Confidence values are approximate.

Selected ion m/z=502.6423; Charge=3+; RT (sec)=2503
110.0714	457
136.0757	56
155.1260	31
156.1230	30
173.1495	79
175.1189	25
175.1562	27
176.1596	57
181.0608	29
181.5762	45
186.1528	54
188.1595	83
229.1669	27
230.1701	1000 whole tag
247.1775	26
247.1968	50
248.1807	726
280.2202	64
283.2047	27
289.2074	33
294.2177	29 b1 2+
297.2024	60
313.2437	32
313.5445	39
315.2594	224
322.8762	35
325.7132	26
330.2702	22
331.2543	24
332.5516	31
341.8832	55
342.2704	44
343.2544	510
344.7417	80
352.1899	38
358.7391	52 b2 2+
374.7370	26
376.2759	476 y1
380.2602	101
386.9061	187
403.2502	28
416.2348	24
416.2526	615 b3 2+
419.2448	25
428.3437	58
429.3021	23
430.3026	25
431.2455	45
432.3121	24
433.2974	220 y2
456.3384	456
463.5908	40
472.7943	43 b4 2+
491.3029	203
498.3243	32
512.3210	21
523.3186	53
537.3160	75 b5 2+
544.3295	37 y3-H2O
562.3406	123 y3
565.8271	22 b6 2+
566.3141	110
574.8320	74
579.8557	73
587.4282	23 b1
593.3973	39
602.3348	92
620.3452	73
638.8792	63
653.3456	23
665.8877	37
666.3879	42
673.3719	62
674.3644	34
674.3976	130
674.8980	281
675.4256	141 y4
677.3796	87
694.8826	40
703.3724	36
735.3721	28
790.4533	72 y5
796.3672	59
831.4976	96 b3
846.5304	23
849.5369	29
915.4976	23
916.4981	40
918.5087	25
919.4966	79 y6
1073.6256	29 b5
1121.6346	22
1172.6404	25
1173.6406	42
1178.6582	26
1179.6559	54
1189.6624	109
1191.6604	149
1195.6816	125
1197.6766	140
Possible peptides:
1. [TMT6plex]-K[TMT6plex]EDLEGK[TMT6plex] (99%)
Molecular formula: C58[13C]12H119N12[15N]3O20; Precursor error: -1.2 ppm; Share of listed intensity explained: 32%; Bonds covered: 6 of 6; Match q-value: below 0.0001; From protein: Heat shock protein 105 kDa (Hsph1, Q61699); Position in protein: 825-831; Taxon: Mus musculus; Precursor neutral mass: 1504.905 Da

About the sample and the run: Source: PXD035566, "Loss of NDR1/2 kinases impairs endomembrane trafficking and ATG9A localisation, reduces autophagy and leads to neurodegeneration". The sample material stems from Mus musculus. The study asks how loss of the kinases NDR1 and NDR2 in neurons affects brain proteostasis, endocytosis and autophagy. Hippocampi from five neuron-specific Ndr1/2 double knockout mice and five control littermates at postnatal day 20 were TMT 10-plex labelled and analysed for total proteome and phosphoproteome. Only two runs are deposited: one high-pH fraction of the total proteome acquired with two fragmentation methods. Recorded for this sample: strain: C57BL/6J background; material: hippocampus; time: postnatal day 20; extract: total proteome (phospho-enrichment flow-through), high-pH reversed-phase fraction; tmt mix: 5 control and 5 Ndr1/2 double knockout hippocampi; fraction: high-pH fraction 4. The proteins had been digested by trypsin. The spectra come from Orbitrap Eclipse, and fragmentation was by HCD.